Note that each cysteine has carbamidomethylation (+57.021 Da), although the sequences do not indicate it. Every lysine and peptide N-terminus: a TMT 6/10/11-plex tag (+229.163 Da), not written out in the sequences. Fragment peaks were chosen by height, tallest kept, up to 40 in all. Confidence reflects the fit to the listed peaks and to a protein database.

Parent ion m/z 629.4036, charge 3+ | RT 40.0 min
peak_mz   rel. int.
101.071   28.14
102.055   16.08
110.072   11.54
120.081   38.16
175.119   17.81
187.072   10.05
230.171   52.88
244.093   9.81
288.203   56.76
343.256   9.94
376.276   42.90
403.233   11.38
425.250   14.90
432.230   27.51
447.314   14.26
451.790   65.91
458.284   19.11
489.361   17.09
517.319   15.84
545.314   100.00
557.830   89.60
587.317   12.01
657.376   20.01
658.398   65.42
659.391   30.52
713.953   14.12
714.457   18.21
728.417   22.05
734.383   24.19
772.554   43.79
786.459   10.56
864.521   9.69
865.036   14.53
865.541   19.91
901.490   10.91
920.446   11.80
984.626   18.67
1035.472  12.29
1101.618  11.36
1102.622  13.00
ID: LSKDPN[Deamidated]IVIAK
Certainty: 0.98
Competing matches: nothing close
Chemical formula: C78[13C]12H155N16[15N]3O23
Error: +1.7 ppm
Intensity explained: 34%
Bond coverage: 5 of 10
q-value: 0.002
Protein's organism: Rattus norvegicus
Marked peaks: [(557.83, "b6++"), (451.79, "b4++"), (230.17, "whole tag"), (772.55, "y5"), (376.28, "y1"), (657.38, "int SKDP"), (984.63, "y7"), (447.31, "y2"), (343.26, "b1")]

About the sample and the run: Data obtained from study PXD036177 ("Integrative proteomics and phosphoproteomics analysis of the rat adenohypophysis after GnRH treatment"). Source organism: Rattus norvegicus. Sample details: material: adenohypophysis; multiplexed conditions: negative control and GnRH (gonadorelin) treated. The protease here was trypsin. Instrument = Q Exactive HF; fragmentation = HCD.